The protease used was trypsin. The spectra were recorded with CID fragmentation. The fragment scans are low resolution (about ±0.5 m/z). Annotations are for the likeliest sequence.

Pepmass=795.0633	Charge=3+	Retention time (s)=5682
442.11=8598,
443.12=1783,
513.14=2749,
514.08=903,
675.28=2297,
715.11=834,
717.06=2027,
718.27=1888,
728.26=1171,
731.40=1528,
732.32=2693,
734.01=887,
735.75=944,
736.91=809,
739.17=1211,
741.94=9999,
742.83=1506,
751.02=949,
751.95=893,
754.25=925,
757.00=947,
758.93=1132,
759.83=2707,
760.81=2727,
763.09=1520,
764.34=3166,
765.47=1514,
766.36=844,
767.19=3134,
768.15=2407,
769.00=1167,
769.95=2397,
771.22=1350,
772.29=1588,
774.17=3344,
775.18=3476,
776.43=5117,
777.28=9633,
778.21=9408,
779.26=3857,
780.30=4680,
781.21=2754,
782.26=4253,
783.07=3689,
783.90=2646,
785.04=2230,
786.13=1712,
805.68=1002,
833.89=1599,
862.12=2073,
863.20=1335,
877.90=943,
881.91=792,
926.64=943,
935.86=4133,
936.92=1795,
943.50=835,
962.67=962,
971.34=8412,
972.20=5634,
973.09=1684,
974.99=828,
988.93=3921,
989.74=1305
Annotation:
513.14,y5
774.17,y8 +GGF
734.01,y13^2+
675.28,b12^2+
833.89,b15^2+ +LFG
935.86,b17^2+ +GF
771.22,b8-NH3
442.11,y4 or b4
971.34,y18^2+ or b18^2+
514.08,y5 isotope
Interpretation: LQAESDSGEFWVLFGGFAPIGR
Confidence: 0.90
Not ruled out: none
Mods: none | Formula: C111H159N27O32 | Calculated monoisotopic mass: 2382.1644 Da | Precursor error: +1.5 ppm | Matched intensity: 21% | Cleavages seen: 5 of 21 | Neutral mass: 2382.168 Da | Order taken from the database: L1-E9, F10-V12, L13-F14, G16-F17, A18-R22